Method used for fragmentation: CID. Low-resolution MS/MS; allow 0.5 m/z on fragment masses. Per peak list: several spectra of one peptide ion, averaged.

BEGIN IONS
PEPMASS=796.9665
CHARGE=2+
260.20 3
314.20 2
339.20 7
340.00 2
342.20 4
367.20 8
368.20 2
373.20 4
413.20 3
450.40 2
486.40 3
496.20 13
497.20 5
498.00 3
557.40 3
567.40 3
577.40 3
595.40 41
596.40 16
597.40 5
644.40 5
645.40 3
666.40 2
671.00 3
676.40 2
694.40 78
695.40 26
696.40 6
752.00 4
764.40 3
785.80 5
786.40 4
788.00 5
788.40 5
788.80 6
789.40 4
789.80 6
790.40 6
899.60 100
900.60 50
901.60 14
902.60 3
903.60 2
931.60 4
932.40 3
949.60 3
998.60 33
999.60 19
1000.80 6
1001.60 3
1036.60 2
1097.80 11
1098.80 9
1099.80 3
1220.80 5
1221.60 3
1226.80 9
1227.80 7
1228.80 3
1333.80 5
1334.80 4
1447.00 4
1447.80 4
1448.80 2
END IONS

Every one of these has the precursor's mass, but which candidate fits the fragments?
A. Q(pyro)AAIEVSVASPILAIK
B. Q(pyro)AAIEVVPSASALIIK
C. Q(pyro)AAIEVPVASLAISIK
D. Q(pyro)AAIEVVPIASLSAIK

(B)
Matching the b and y ions to the spectrum gives 11 for A, 19 for B, 12 for C and 12 for D.

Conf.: high, 99%
Matched peaks: 260.20 (y(2)); 339.20 (a(4)); 367.20 (b(4)); 368.20 (b(4) iso1); 373.20 (y(3)); 450.40 (y(9)^2); 486.40 (y(4)); 496.20 (b(5)); 497.20 (b(5) iso1); 557.40 (y(5)); 567.40 (a(6)); 577.40 (b(6)-H2O); 595.40 (b(6)); 596.40 (b(6) iso1); 644.40 (y(6)); 666.40 (a(7)); 676.40 (b(7)-H2O); 694.40 (b(7)); 695.40 (b(7) iso1); 788.00 (prec-H2O^2); 899.60 (y(9)); 900.60 (y(9) iso1); 931.60 (b(10)-H2O); 949.60 (b(10)); 998.60 (y(10)); 999.60 (y(10) iso1); 1036.60 (b(11)); 1097.80 (y(11)); 1098.80 (y(11) iso1); 1220.80 (b(13)); 1226.80 (y(12)); 1227.80 (y(12) iso1); 1333.80 (b(14)); 1334.80 (b(14) iso1); 1447.00 (b(15)); 1447.80 (b(15) iso1)